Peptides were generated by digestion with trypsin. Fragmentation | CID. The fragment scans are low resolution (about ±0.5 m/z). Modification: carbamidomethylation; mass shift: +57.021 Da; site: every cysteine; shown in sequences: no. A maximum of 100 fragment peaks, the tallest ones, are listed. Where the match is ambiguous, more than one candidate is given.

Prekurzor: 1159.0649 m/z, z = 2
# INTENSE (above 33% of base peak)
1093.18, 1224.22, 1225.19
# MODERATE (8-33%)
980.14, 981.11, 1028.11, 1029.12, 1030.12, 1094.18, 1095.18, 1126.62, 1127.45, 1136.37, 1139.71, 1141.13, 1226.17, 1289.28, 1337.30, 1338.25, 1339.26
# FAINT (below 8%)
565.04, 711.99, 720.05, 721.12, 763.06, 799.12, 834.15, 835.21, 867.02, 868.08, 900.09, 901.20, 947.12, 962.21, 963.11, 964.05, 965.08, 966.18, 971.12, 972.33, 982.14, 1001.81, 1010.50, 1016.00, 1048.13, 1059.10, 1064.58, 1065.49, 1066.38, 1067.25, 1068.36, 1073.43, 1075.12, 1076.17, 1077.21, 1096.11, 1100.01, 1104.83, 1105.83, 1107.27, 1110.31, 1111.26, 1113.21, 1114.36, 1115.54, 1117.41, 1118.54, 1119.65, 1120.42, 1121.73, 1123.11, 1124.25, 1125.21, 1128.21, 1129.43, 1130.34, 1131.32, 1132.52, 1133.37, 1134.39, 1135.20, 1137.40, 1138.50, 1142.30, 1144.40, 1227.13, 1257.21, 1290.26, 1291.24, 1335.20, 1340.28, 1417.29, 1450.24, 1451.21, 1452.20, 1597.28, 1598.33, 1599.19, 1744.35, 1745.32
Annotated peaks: y5 at 565.04, y6 at 711.99, b6 at 720.05, b7 at 867.02, b7 M+1 at 868.08, y8 at 900.09, y8 M+1 at 901.20, b8-18 at 962.21, y9 at 971.12, b8 at 980.14, b8 M+1 at 981.11, y10 at 1028.11, y10 M+1 at 1029.12, b9-18 at 1075.12, b9-17 at 1076.17, b9-17 M+1 at 1077.21, b9 at 1093.18, b9 M+1 at 1094.18, y12 at 1224.22, y12 M+1 at 1225.19, b11 at 1289.28, b11 M+1 at 1290.26, y13 at 1337.30, y13 M+1 at 1338.25
Possible peptides: {"LAMQEFM[Oxidation]ILPVGATSFSEAMK": "good", "LAM[Oxidation]QEFMILPVGATSFSEAMK": "speculative"}
The site of the modification is ambiguous.
Modified residues: oxidation on M7 | Chemical formula: C103H165N23O31S3 | Bond coverage: 9 of 20 | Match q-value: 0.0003 | Neutral mass: 2316.115 Da | Residues the ladder does not order: L1-F6, P10-V11, T14-S15, S17-K21